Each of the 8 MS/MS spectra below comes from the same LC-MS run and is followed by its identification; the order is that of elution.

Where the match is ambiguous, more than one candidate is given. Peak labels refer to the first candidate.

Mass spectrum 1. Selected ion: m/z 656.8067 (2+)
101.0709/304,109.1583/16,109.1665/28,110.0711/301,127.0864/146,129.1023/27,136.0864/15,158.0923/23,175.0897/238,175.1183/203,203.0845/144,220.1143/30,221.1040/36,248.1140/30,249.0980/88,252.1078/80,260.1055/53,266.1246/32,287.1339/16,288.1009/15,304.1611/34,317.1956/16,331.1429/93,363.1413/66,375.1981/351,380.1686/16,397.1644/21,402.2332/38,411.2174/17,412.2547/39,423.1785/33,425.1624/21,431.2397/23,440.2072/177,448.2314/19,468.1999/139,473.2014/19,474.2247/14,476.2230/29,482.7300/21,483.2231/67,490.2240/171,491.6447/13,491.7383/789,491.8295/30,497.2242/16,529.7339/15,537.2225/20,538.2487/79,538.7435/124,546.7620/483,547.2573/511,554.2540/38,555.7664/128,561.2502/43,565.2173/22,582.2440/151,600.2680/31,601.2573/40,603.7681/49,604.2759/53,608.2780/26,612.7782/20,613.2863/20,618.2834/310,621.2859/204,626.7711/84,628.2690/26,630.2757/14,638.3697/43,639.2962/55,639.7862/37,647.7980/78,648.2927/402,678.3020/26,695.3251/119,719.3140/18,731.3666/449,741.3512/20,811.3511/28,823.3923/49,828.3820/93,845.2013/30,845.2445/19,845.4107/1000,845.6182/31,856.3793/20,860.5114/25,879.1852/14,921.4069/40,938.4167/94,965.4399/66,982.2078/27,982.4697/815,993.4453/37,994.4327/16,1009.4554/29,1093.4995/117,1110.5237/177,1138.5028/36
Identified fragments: 175.12 is y1, 304.16 is y2, 375.20 is y3, 490.22 is y4, 618.28 is y5, 731.37 is y6, 845.41 is y7, 982.47 is y8, 491.74 is y8++, 1110.52 is y9, 555.77 is y9++, 621.29 is y10++, 203.08 is b2, 331.14 is b3, 468.20 is b4, 582.24 is b5, 695.33 is b6, 823.39 is b7, 938.42 is b8, 1009.46 is b9, 1138.50 is b10, 158.09 is y1-NH3, 287.13 is y2-NH3, 473.20 is y4-NH3, 600.27 is y5-H2O, 601.26 is y5-NH3, 828.38 is y7-NH3, 965.44 is y8-NH3, 482.73 is y8-H2O++, 483.22 is y8-NH3++, 1093.50 is y9-NH3, 546.76 is y9-H2O++, 547.26 is y9-NH3++, 612.78 is y10-NH3++, 565.22 is b5-NH3, 678.30 is b6-NH3, 175.09 is a2, 440.21 is a4, 647.80 is precursor-H2O++, 648.29 is precursor-NH3++, 252.11 is internal-HN, 260.11 is internal-MQ, 266.12 is internal-QH, 380.17 is internal-QHN, 397.16 is internal-MQH, 101.07 is imm Q, 110.07 is imm H
Top hit: AMQHNLQDAER
Posterior probability: 99%

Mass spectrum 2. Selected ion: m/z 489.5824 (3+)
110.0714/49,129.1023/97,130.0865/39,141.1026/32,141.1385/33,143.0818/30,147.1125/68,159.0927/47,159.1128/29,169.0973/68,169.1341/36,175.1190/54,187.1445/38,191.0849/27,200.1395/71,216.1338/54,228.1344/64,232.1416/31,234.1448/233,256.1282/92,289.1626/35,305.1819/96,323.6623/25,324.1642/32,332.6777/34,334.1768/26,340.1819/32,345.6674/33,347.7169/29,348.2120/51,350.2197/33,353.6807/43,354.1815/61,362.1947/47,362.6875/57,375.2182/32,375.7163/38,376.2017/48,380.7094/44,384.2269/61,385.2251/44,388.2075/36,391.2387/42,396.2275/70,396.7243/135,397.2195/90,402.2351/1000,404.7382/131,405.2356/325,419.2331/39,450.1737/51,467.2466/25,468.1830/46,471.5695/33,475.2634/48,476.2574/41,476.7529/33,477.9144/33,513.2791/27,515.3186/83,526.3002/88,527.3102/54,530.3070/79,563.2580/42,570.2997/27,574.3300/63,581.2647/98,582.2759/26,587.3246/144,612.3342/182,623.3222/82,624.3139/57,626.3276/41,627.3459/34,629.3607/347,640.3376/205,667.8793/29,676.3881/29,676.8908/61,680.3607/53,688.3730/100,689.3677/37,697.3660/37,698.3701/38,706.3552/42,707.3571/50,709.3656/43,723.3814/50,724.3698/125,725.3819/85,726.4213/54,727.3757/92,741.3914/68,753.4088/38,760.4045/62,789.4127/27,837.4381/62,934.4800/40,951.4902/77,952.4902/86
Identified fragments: 175.12 is y1, 289.16 is y2, 530.31 is y4, 587.32 is y5, 688.37 is y6, 789.41 is y7, 468.18 is b4, 581.26 is b5, 385.23 is y3-NH3, 513.28 is y4-NH3, 570.30 is y5-NH3, 450.17 is b4-H2O, 563.26 is b5-H2O, 110.07 is imm H
Top hit: ESHNLPTTGQLNR
Posterior probability: 90%

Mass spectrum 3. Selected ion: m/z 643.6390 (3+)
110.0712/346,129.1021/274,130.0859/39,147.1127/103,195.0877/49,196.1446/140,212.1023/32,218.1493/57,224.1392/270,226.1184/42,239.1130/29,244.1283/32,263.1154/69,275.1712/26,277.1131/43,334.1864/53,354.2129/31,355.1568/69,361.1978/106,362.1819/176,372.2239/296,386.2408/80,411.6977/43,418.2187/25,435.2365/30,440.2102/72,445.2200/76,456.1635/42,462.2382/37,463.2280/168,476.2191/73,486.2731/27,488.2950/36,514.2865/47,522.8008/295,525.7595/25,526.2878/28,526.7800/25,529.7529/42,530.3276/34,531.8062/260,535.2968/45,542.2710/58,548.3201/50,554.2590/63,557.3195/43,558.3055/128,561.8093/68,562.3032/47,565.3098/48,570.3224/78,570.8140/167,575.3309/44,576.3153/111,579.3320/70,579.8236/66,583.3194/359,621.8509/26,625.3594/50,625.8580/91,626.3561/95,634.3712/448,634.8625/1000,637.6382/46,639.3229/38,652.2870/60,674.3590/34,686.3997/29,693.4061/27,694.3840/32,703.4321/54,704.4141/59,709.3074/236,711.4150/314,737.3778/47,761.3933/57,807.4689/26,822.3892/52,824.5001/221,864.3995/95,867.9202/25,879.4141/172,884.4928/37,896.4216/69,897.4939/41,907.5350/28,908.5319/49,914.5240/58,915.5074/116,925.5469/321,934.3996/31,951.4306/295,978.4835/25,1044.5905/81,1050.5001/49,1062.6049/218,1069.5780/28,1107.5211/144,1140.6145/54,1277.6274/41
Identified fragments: 147.11 is y1, 218.15 is y2, 488.30 is y4, 674.36 is y6, 761.39 is y7, 864.40 is y8, 951.43 is y9, 476.22 is y9++, 1050.50 is y10, 1107.52 is y11, 554.26 is y11++, 1277.63 is y13, 639.32 is y13++, 737.38 is y15++, 867.92 is y18++, 896.42 is y19++, 195.09 is b2, 456.16 is b5, 277.11 is b6++, 652.29 is b7, 709.31 is b8, 355.16 is b8++, 822.39 is b9, 411.70 is b9++, 879.41 is b10, 440.21 is b10++, 978.48 is b11, 129.10 is y1-H2O, 130.09 is y1-NH3, 934.40 is y9-NH3, 637.64 is precursor-H2O+++, 226.12 is internal-GVS-H2O, 244.13 is internal-GVS, 110.07 is imm H
Top hit: HGASCPVGLGVSCSADRNAK
Posterior probability: 99%

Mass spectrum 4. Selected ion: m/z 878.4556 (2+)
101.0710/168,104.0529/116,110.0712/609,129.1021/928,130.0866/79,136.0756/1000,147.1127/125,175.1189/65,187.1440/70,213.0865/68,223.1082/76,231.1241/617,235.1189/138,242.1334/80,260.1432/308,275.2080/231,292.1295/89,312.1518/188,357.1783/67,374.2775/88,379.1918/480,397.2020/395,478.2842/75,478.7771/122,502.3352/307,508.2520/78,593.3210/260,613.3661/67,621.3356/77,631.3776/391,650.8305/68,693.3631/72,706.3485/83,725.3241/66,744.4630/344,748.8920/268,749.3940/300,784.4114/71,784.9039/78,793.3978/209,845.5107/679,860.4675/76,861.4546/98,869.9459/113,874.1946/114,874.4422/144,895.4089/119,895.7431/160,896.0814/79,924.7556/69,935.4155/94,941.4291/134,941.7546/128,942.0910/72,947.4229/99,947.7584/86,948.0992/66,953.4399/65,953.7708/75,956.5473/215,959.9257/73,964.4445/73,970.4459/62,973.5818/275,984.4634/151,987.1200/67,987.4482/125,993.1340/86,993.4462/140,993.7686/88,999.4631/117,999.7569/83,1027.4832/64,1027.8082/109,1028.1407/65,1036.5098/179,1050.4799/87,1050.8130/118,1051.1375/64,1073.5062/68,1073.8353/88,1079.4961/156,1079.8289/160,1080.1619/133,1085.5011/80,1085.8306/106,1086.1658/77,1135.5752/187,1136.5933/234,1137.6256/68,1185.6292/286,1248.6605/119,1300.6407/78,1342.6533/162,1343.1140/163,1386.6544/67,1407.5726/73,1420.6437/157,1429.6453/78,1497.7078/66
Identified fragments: 175.12 is y1, 1036.51 is y8, 1135.58 is y9, 1248.66 is y10, 693.36 is y11++, 508.25 is b4, 621.34 is b5, 869.95 is precursor-NH3++, 101.07 is imm Q, 110.07 is imm H, 136.08 is imm Y
Top hit: LQEHLVNEVQEVYR
Posterior probability: 90%

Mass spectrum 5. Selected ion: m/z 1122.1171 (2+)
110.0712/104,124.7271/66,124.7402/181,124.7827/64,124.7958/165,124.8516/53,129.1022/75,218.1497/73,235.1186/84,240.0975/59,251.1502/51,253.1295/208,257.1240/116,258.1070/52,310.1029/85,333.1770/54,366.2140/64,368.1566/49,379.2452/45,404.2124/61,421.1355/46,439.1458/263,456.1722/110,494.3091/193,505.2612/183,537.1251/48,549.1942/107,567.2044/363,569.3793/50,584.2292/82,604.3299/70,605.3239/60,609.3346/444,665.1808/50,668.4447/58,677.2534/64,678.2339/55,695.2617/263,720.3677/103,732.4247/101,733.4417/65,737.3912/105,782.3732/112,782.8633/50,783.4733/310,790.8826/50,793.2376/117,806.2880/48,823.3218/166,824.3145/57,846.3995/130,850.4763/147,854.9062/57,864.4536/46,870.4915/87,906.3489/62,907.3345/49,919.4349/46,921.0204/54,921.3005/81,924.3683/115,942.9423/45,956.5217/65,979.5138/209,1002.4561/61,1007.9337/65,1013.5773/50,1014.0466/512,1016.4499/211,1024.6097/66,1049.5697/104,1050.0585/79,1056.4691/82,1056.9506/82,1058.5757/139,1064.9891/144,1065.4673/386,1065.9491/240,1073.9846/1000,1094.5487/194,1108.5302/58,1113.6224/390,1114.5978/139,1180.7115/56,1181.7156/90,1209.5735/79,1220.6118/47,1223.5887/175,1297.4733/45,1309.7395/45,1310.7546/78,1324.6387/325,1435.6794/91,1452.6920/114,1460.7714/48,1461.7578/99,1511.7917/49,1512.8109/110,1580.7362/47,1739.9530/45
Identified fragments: 218.15 is y2, 333.18 is y3, 404.21 is y4, 505.26 is y5, 604.33 is y6, 732.42 is y7, 1460.77 is y14, 569.38 is b5, 668.44 is b6, 783.47 is b7, 1024.61 is b9, 1180.71 is b11, 1309.74 is b12, 1511.79 is b14, 129.10 is y1-H2O
Top hit: VRSIIVDQLGVESDKVTADAK
Posterior probability: 90%

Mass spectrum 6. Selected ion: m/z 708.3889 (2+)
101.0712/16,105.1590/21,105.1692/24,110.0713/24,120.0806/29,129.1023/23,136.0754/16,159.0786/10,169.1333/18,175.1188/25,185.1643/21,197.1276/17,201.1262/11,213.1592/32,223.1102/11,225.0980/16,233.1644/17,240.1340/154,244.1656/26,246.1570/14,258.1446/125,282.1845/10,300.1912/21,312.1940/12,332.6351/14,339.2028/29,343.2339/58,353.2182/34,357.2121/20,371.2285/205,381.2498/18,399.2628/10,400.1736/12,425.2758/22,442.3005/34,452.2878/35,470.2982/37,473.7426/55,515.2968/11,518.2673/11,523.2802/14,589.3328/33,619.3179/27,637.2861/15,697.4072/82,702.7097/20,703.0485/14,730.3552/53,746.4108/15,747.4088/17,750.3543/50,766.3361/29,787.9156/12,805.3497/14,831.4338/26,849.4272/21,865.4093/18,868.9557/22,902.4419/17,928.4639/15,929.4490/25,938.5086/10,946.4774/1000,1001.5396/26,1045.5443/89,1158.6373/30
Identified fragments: 175.12 is y1, 518.27 is y5, 619.32 is y6, 750.35 is y7, 849.43 is y8, 946.48 is y9, 473.74 is y9++, 1045.54 is y10, 523.28 is y10++, 1158.64 is y11, 159.08 is b2, 258.14 is b3, 371.23 is b4, 470.30 is b5, 928.46 is y9-H2O, 929.45 is y9-NH3, 240.13 is b3-H2O, 353.22 is b4-H2O, 452.29 is b5-H2O, 343.23 is a4, 442.30 is a5, 169.13 is internal-VP-CO, 185.16 is internal-VL-CO, 197.13 is internal-VP, 213.16 is internal-VL, 300.19 is internal-SVL, 399.26 is internal-SVLV
Top hit: ASVLVPVMTTGANR
Posterior probability: 99%

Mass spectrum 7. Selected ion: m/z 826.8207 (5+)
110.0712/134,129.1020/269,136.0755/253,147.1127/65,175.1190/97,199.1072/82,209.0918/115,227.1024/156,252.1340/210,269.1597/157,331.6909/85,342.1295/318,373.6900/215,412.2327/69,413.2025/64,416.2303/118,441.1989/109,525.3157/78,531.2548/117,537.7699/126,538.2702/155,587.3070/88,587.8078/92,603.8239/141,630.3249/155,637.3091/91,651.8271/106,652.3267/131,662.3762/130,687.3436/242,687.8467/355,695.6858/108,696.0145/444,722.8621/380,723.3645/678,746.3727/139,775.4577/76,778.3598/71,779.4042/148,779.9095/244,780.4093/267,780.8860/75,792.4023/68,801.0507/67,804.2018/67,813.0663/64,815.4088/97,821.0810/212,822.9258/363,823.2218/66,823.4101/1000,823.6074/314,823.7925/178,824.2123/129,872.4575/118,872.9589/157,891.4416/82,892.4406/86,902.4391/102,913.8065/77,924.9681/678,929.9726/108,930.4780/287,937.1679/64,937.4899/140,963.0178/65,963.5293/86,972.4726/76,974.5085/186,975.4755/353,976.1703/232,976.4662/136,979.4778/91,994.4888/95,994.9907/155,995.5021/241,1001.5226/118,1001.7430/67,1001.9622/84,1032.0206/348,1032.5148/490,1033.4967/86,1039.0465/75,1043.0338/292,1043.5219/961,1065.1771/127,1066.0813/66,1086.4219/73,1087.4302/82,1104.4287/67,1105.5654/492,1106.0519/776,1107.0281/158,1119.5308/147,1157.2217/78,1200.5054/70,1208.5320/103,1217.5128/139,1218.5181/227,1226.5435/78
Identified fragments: 147.11 is y1, 412.23 is y4, 525.32 is y5, 662.38 is y6, 331.69 is y6++, 775.46 is y7, 603.82 is y11++, 937.17 is y26+++, 778.36 is b6, 891.44 is b7, 1208.53 is b10, 975.48 is b26+++, 129.10 is y1-H2O, 892.44 is b16-H2O++, 823.22 is precursor-H2O^5, 823.41 is precursor-NH3^5, 110.07 is imm H, 136.08 is imm Y, 823.61 is precursor-NH3^5 iso1
Top hit: DFIRDMISDDLASGKHQAPVTRFPPEPNGYLHIGHAK
Posterior probability: 90%

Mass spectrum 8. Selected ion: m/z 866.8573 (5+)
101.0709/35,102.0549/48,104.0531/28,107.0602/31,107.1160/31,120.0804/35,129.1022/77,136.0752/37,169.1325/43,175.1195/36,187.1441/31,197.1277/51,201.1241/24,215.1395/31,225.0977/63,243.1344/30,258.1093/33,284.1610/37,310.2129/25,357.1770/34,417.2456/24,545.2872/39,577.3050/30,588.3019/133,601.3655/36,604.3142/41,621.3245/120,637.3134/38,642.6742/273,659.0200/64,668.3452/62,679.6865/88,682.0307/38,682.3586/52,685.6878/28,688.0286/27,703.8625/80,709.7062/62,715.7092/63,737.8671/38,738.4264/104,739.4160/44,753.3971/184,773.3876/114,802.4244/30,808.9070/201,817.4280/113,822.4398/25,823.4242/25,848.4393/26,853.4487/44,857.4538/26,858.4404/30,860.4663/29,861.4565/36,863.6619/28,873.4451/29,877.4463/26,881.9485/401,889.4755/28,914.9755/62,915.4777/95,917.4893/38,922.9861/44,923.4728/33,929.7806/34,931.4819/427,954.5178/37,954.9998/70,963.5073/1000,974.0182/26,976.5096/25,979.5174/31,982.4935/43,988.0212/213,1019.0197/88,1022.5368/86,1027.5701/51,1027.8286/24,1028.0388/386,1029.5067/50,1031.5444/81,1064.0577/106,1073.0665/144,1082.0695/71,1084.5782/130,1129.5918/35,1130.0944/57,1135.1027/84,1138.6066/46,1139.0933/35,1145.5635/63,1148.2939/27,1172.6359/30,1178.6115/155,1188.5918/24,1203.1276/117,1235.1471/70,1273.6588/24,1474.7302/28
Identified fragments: 175.12 is y1, 417.25 is y3, 601.37 is y5, 738.43 is y6, 853.45 is y7, 982.49 is y8, 1145.56 is y9, 1273.66 is y10, 1474.73 is y12, 737.87 is y12++, 773.39 is y13++, 808.91 is y14++, 577.31 is y15+++, 914.98 is y16++, 963.51 is y17++, 642.67 is y17+++, 1028.04 is y18++, 685.69 is y18+++, 1084.58 is y19++, 1135.10 is y20++, 1178.61 is y21++, 1235.15 is y22++, 604.31 is b10++, 668.35 is b11++, 703.86 is b12++, 753.40 is b13++, 817.43 is b14++, 545.29 is b14+++, 881.95 is b15++, 588.30 is b15+++, 931.48 is b16++, 621.32 is b16+++, 988.02 is b17++, 659.02 is b17+++, 1031.54 is b18++, 688.03 is b18+++, 1082.07 is b19++, 1138.61 is b20++, 1203.13 is b21++, 802.42 is b21+++, 955.00 is y17-NH3++, 1019.02 is y18-H2O++, 979.52 is b17-NH3++, 1022.54 is b18-H2O++, 1073.07 is b19-H2O++, 1129.59 is b20-H2O++, 1130.09 is b20-NH3++, 169.13 is internal-PV-CO, 187.14 is internal-TI-CO, 197.13 is internal-PV, 201.12 is internal-LS, 215.14 is internal-TI, 225.10 is internal-HS, 243.13 is internal-IE, 258.11 is internal-QE, 310.21 is internal-PVL, 357.18 is internal-VQE, 101.07 is imm Q, 102.05 is imm E, 120.08 is imm F, 136.08 is imm Y, 915.48 is y16++ iso1
Top hit: AKHSHEKEFIQAVQEVLSTIEPVLAANSKYEDHAILER
Posterior probability: 99%

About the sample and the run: The sample analysed here came from Akkermansia muciniphila ATCC BAA-835. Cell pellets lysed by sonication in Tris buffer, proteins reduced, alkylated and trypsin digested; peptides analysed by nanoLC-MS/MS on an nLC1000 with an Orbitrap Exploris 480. Experimental condition: strain: MucT (ATCC BAA-835); material: cells; medium: basal medium; treatment: vehicle control; time: 21 h. Protein digestion was performed with trypsin. Spectra from Orbitrap Exploris 480, fragmentation method HCD.